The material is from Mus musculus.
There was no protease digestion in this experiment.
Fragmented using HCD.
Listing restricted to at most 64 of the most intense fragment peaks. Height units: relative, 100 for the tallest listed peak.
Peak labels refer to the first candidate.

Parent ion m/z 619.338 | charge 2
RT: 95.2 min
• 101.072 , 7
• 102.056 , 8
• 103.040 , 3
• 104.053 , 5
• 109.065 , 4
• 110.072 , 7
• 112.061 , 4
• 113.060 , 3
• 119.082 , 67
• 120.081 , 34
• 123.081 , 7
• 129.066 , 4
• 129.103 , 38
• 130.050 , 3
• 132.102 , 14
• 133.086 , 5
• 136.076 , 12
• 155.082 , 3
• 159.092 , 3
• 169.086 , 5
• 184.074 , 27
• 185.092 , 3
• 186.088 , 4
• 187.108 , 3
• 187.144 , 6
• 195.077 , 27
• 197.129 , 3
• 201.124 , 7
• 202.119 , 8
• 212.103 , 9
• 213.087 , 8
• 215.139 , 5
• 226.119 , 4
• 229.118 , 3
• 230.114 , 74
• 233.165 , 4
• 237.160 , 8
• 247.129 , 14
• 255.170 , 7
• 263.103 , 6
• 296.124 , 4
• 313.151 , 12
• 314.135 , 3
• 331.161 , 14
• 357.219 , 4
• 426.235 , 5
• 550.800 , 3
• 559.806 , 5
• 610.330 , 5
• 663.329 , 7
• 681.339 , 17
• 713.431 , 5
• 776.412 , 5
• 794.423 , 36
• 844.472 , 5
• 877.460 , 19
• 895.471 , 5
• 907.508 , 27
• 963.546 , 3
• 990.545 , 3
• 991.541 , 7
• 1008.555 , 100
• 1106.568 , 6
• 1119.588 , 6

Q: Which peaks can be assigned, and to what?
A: y(1) +L = 132.102, y(2) +D = 247.129, y(5) +RMF = 681.339, y(6) +L = 794.423, y(7) +I = 907.508, y(8) +T = 1008.555, b(2) +TQ = 230.114, b(3) +T = 331.161, b(6) +ILR = 713.431, b(6)^2 = 357.219, b(7) +M = 844.472, b(8) +F = 991.541, b(9) +D = 1106.568, y(2)-18 = 229.118, y(5)-18 = 663.329, y(6)-18 = 776.412, y(8)-18 = 990.545, y(9)-17 = 1119.588, y(9)-18^2 = 559.806, b(2)-18 = 212.103, b(2)-17 = 213.087, b(3)-18 = 313.151, b(3)-17 = 314.135, b(4)-18 = 426.235, a(2) = 202.119, a(8) = 963.546, parent-18^2 = 610.330, internal TI-28 = 187.144, internal TI-18 = 197.129, internal TI = 215.139, internal FD = 263.103, Q immonium = 101.072, M immonium = 104.053, F immonium = 120.081

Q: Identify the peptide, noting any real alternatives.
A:
1) TQTILRMFDL, 0.99

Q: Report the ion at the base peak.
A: m/z 1008.555 is labelled y(8), which refers to the last 8 residues (TILRMFDL), charge 1+.

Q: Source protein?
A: Calretinin (Calb2, Q08331), residues 156 to 165.

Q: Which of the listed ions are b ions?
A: b2, b3, b6, b7, b8 and b9.